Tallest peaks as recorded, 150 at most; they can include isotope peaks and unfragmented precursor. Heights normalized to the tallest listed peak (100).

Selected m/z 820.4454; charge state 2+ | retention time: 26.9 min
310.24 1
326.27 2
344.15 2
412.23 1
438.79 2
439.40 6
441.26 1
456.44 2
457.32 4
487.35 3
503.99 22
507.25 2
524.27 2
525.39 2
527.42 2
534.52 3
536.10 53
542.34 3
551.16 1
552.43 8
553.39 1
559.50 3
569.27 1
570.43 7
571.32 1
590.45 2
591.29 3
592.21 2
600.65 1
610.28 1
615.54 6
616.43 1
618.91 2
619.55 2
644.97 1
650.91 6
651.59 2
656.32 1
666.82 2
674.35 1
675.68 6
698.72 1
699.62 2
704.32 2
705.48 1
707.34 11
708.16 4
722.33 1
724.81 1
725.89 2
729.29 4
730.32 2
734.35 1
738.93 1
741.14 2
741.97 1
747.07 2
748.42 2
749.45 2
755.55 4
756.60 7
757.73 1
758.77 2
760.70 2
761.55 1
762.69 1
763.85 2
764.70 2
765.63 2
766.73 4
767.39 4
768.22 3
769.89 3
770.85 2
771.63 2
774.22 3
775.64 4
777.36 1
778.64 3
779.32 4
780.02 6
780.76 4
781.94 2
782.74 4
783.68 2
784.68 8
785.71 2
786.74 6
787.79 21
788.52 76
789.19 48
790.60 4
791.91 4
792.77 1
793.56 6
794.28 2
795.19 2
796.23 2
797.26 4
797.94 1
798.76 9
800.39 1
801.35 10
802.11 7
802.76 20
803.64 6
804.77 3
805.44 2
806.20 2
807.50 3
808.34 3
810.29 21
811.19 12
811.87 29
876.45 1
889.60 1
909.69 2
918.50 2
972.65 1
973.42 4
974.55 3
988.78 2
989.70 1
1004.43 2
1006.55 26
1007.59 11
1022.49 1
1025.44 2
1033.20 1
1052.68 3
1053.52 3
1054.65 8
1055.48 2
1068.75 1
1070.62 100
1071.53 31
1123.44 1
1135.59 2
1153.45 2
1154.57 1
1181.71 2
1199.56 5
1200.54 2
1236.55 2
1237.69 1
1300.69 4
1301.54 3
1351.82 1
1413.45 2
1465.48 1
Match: ILLTEPPM(+15.99)NPTKNR, probability 99%
Calculated monoisotopic mass: 1638.8763 Da
Matched intensity: 29%
Backbone bonds with an ion: 6 of 13
Observed mass: 1638.876 Da
Order not shown by the fragments: P7-N9, P10-R14
Fragment ions:
615.54  y5
973.42  y8
1070.62  y9
536.10  y9^2+
1199.56  y10
1300.69  y11
707.34  y12^2+
570.43  b5
1052.68  y9-H2O
1053.52  y9-NH3
552.43  b5-H2O
542.34  a5
553.39  b5-H2O isotope
571.32  b5 isotope
616.43  y5 isotope
974.55  y8 isotope
1071.53  y9 isotope
1200.54  y10 isotope
1301.54  y11 isotope

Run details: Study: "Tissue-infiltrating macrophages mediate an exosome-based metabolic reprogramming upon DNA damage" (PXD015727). Sample source (organism): Mus musculus. Serum-free BMDM media (24 h) concentrated with Amicon filters, 10% SDS-PAGE, lane cut into 16 slices, in-gel trypsin digestion; nLC-ESI-MS/MS on LTQ-Orbitrap XL with Easy nLC, C18 Reprosil column, water-acetonitrile gradient. Experimental condition: run type: fraction series; material: bone marrow-derived macrophage conditioned medium; medium: serum-free medium; time: 24 hours culture; extract: SDS-PAGE gel slices, in-gel trypsin digest. The proteins were cleaved with trypsin. Low-resolution MS/MS; allow 0.5 m/z on fragment masses.